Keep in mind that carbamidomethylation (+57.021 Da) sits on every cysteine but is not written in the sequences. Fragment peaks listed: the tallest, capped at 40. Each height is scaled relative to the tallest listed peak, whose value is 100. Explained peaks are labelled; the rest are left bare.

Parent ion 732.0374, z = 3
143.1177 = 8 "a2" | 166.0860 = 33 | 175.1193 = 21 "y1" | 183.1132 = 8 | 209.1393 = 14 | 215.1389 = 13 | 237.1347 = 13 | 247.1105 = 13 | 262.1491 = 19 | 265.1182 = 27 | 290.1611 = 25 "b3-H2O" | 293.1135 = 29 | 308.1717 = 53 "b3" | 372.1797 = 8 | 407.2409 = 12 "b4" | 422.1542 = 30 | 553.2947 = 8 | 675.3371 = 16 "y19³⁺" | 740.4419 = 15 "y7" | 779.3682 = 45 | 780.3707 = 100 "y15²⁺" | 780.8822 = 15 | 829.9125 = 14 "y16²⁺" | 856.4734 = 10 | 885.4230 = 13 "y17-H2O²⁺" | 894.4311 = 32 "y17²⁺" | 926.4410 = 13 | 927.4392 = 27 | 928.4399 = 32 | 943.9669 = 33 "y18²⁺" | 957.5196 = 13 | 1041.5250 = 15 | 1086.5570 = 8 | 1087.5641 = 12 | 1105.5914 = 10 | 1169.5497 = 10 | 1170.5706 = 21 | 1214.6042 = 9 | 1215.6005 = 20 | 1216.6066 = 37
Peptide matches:
1. GIHVEVPGAEAENLGPLQVAR with a calcium ion in place of two protons (+37.947 Da); the site is not settled, 0.40
2. something unlisted, 0.60

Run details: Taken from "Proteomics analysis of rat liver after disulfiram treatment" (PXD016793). Biological source: Rattus norvegicus. The sample: strain: Sprague-Dawley; material: liver; treatment: none (standard diet alone); dose: 0 mg/kg body weight; medium: standard diet; time: 12 weeks. Digestion: trypsin. The measurements used Q Exactive as the mass spectrometer and HCD for fragmentation.